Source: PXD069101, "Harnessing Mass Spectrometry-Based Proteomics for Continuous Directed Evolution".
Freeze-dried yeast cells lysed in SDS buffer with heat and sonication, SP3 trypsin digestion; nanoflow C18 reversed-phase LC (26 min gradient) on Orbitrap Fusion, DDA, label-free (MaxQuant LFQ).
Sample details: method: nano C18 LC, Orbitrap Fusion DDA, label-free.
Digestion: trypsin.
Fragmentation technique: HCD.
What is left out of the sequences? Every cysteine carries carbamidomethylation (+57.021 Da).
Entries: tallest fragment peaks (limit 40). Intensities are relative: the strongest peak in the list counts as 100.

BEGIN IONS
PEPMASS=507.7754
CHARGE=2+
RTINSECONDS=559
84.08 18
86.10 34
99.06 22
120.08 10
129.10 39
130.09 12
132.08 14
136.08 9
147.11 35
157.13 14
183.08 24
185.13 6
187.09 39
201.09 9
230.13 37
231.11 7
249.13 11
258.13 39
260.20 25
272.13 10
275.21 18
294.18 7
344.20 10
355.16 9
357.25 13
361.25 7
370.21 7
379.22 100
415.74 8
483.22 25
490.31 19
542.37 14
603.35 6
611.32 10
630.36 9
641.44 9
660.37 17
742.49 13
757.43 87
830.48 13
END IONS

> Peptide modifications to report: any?
No.

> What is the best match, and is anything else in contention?
AWPGGVGDKK (secure, 99%)

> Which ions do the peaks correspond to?
Imm-K-NH3 (84.08), y1-H2O (129.10), y1-NH3 (130.09), y1 (147.11), a2 (230.13), b2 (258.13), internal VGD (272.13), y2 (275.21), y8-H2O^2 (370.21), y8^2 (379.22), internal PGGVGD (483.22), y6 (603.35), y7 (660.37), y8 (757.43)

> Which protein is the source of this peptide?
Branched-chain-amino-acid aminotransferase, mitochondrial (BAT1, P38891), residues 210 to 219.

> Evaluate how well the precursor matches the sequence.
+6.7 ppm, based on a calculated m/z of 507.7720.

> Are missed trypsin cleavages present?
missed=1; after K9.